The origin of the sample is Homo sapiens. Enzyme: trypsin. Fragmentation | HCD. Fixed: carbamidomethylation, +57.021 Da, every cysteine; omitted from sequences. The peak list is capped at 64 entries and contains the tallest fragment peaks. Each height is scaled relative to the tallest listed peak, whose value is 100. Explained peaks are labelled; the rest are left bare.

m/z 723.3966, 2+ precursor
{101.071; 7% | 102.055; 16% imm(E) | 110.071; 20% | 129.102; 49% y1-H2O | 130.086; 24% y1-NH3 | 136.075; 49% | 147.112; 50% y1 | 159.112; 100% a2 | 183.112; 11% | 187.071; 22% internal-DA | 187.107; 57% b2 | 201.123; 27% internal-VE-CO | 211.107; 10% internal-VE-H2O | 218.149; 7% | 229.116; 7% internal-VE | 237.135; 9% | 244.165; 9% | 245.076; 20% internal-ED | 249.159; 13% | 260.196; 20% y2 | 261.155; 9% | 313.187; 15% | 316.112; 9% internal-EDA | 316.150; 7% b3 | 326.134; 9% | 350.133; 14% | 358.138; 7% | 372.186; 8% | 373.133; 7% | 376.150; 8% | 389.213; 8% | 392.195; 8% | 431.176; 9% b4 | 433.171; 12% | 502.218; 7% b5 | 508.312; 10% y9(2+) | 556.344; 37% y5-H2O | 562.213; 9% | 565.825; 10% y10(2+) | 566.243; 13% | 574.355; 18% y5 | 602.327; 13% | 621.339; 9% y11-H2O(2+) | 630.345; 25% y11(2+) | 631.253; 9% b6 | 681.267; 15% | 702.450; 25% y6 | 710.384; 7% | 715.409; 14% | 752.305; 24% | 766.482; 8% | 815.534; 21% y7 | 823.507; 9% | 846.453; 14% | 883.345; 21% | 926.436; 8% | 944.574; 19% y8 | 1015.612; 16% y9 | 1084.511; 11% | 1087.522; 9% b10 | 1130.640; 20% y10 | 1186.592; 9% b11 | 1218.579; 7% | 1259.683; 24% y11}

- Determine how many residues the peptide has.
  Peptide length = 13 residues.

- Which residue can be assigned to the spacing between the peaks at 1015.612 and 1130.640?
  The peaks are 115.028 apart, matching aspartate (D) with residue mass 115.027.

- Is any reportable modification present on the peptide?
  No modification to report.

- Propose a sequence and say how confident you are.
  1) SVEDAEIKTNVLK (almost certain)

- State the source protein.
  Testis-specific serine kinase substrate (TSKS, Q9UJT2), residues 202 to 214.

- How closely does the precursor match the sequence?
  Theoretical m/z 723.3959; mass error +0.9 ppm.

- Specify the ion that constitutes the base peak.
  m/z 159.112 is labelled a2, which refers to the first 2 residues (SV), charge 1+, minus CO.

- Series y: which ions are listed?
  y1, y2, y5, y6, y7, y8, y9, y10 and y11.